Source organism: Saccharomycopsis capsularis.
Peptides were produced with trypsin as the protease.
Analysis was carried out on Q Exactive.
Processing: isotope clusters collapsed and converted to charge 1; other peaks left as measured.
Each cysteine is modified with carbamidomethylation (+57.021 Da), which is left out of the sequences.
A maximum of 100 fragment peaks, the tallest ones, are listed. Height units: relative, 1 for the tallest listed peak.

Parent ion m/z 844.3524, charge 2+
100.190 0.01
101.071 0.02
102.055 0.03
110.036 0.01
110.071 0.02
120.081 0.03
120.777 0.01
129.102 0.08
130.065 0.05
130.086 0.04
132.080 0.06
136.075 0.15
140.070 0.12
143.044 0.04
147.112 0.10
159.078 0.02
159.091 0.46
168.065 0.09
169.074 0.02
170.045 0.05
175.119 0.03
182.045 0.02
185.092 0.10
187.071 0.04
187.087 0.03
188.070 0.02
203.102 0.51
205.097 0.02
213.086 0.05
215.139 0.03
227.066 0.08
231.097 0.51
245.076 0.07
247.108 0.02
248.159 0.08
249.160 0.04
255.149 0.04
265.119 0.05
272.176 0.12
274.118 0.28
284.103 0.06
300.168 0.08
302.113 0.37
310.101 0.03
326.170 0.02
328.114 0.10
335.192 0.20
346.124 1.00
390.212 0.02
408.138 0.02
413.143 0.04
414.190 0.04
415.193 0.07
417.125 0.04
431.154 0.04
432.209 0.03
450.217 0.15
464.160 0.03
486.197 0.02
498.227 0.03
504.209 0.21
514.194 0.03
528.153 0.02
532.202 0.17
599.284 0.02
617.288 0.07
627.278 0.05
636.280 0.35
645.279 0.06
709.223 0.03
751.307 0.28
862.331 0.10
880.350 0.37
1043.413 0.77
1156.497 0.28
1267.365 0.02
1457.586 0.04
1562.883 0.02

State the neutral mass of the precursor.
(m/z − 1.00728) × 2 = 1686.690 Da.

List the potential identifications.
TEDWLYDEGDDTTK
Certainty: probable, 90%
Other contenders: TEDWLYEDGDDTTK - unlikely, 5%
These differ by one swap of neighbours.

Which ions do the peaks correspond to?
* 102.055 = immonium E
* 129.102 = y1-H2O
* 130.086 = y1-NH3
* 136.075 = immonium Y
* 147.112 = y1
* 159.078 = internal EG-CO
* 159.091 = immonium W
* 187.071 = internal EG
* 203.102 = a2
* 213.086 = b2-H2O
* 227.066 = internal ED-H2O
* 231.097 = b2
* 245.076 = internal ED
* 248.159 = y2
* 272.176 = internal WL-CO
* 274.118 = internal DW-CO
* 300.168 = internal WL
* 302.113 = internal DW
* 328.114 = b3-H2O
* 346.124 = b3
* 408.138 = internal YDE
* 413.143 = internal EDW-H2O
* 415.193 = internal DWL
* 417.125 = internal DEGD
* 431.154 = internal EDW
* 504.209 = a4
* 514.194 = b4-H2O
* 532.202 = b4
* 627.278 = b5-H2O
* 636.280 = y6
* 880.350 = y8
* 1043.413 = y9
* 1156.497 = y10

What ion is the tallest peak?
m/z 346.124 represents b3, namely the first 3 residues (TED), charge 1+.

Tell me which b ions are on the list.
b2, b3 and b4.